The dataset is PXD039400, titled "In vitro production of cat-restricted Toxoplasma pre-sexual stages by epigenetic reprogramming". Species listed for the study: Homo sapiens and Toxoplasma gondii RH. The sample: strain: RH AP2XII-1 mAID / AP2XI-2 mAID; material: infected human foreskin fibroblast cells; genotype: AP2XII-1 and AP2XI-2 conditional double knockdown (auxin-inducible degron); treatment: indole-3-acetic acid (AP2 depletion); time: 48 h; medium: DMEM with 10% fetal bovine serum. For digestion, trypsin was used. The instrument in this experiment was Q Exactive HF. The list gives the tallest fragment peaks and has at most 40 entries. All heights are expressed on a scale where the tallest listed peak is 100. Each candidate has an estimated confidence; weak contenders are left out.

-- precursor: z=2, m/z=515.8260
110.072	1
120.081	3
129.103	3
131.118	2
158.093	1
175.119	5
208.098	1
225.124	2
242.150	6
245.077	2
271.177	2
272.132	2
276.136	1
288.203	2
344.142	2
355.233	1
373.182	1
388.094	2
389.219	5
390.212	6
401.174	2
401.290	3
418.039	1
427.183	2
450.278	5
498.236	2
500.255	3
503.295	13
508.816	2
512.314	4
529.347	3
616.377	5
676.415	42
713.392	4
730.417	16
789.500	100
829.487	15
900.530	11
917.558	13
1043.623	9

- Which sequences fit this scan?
    LQLFQLLR (confidence 99%)

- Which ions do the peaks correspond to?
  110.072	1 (none)
120.081	3 (imm F)
129.103	3 (none)
131.118	2 (none)
158.093	1 (y1-NH3)
175.119	5 (y1)
208.098	1 (none)
225.124	2 (b2-NH3)
242.150	6 (b2)
245.077	2 (none)
271.177	2 (y2-NH3)
272.132	2 (none)
276.136	1 (int. FQ)
288.203	2 (y2)
344.142	2 (none)
355.233	1 (b3)
373.182	1 (none)
388.094	2 (none)
389.219	5 (int. QLF)
390.212	6 (none)
401.174	2 (none)
401.290	3 (y3)
418.039	1 (none)
427.183	2 (none)
450.278	5 (none)
498.236	2 (none)
500.255	3 (none)
503.295	13 (none)
508.816	2 (none)
512.314	4 (none)
529.347	3 (y4)
616.377	5 (none)
676.415	42 (y5)
713.392	4 (none)
730.417	16 (none)
789.500	100 (y6)
829.487	15 (none)
900.530	11 (y7-NH3)
917.558	13 (y7)
1043.623	9 (none)
Looks chimeric with: GVDEVTIVNILTNR, charge 3, m/z 514.96; its peaks: 390.212 is y3, 503.295 is y4, 616.377 is y5, 730.417 is y6, 829.487 is y7, 1043.623 is y9